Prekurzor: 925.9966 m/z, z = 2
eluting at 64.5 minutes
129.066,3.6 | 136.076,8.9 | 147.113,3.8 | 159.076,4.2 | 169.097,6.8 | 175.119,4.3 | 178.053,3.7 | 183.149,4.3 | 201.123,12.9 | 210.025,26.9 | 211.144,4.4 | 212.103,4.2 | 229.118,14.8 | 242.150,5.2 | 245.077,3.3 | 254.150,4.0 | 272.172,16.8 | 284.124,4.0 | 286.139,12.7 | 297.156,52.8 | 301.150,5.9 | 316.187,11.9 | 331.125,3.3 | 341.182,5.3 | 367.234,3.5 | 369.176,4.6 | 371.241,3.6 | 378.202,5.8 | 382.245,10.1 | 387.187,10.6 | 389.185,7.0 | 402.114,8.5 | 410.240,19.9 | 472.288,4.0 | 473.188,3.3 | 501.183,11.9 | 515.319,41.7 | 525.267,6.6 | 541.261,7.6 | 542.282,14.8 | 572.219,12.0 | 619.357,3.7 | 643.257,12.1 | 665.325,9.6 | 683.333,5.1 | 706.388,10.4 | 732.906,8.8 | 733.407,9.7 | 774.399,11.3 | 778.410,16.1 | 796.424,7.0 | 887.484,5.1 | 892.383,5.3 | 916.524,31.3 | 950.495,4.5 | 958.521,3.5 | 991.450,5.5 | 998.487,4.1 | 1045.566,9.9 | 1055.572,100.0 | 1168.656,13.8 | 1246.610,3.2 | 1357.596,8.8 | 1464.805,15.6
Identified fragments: y1 at 147.113, y5 at 515.319, y8 at 774.399, y9 at 887.484, y10 at 958.521, y11 at 1055.572, y12 at 1168.656, y15 at 1464.805, y15^2 at 732.906, b2 at 229.118, b3 at 286.139, b4 at 387.187, b7 at 683.333, b8 at 796.424, b4-18 at 369.176, b7-18 at 665.325, b8-18 at 778.410, a2 at 201.123, internal GT at 159.076, internal PA at 169.097, internal IP-28 at 183.149, internal IP at 211.144, internal QI at 242.150, internal DPA at 284.124, internal PAQ at 297.156, internal PAQI at 410.240, internal PALGSD at 541.261, y15^2 iso1 at 733.407
Top candidate: DLGTPAQIPALGSDPASLK, high, 99%
Modified residues: none; Elemental formula: C81H135N21O28; Precursor error: +0.1 ppm; Share of listed intensity explained: 59%; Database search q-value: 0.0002; From protein: Talin-1 (PLOB_00042157, A0ABN8PF72); Organism: Porites lobata; Observed mass: 1849.979 Da

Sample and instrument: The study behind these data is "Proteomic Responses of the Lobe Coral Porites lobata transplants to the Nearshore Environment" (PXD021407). Sampled organism(s): Porites lobata. Reciprocal transplant experiment with lobe coral colonies from a polluted nearshore site and a less polluted offshore site, testing whether the populations are locally adapted. Fragments of three colonies per population were back- or cross-transplanted for 30 days (4 origin-by-site treatments) and the coral host proteome was compared. Experimental condition: material: coral fragment; extract: host S9 post-mitochondrial protein fraction, tryptic digest. Proteolysis was carried out with trypsin. Data were collected with HCD fragmentation on Q Exactive.